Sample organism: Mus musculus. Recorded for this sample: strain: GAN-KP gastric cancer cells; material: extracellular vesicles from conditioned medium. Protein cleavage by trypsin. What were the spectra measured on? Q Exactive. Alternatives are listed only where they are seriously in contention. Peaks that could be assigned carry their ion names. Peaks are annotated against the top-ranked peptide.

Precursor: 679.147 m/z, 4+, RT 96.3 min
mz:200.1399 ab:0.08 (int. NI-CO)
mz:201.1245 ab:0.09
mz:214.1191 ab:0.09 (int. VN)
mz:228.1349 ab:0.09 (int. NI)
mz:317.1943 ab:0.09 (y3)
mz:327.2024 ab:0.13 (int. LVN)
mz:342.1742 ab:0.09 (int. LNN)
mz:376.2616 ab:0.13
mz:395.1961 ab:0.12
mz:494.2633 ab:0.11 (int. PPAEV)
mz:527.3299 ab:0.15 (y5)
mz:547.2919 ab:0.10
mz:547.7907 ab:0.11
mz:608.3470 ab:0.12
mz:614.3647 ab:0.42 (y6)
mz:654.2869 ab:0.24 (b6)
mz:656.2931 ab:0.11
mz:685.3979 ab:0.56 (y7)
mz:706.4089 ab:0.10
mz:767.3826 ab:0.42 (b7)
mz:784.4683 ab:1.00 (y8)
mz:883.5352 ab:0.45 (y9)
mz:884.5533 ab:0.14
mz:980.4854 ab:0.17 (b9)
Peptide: C(cam)PPAEVLVNIIAVLNNLVVASPIAAR (90%)
Mods: carbamidomethylation on C1; Bond coverage: 9 of 25; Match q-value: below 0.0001; Protein: Plakophilin-3 (Pkp3, Q9QY23); Protein positions: 712-737; Species: Mus musculus; Order taken from the database: C1-V6, V8-N9, I10-L17, P22-I23, A24-R26